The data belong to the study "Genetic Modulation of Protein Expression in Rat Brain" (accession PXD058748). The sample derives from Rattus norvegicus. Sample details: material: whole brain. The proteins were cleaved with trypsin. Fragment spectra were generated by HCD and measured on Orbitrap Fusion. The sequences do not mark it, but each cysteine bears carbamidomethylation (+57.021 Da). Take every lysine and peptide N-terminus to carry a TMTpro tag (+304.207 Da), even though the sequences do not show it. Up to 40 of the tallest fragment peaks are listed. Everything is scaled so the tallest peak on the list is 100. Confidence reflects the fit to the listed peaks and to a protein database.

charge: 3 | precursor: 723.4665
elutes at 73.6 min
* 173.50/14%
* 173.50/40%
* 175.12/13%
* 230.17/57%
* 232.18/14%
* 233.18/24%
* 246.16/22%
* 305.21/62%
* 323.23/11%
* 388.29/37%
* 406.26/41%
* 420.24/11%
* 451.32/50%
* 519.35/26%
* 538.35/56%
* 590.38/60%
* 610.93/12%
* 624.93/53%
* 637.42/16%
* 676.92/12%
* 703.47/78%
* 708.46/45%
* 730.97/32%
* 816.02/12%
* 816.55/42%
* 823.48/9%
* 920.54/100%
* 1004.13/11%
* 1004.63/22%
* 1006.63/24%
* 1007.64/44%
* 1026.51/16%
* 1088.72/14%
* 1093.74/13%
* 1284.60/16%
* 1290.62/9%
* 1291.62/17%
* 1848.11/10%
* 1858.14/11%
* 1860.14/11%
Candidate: TLALIKPDAVSK - 0.99
Modifications: only the fixed ones
Formula: C81[13C]21H177N17[15N]6O26
Theoretical neutral mass: 2167.3762 Da
Explained intensity: 59%
Cleavages seen: 11 of 11
Source protein: Nucleoside diphosphate kinase homolog 7 (Nme7, Q9QXL7)
Precursor neutral mass: 2167.378 Da
Stretches of unproven order: none
Assignments: y1 451.32 | y2 538.35 | y3 637.42 | y4 708.46 | y5 823.48 | y6 920.54 | y7(2+) 676.92 | b1 406.26 | b2 519.35 | b3 590.38 | b4 703.47 | b5 816.55 | b6(2+) 624.93 | b8(2+) 730.97 | b10(2+) 816.02 | whole tag 305.21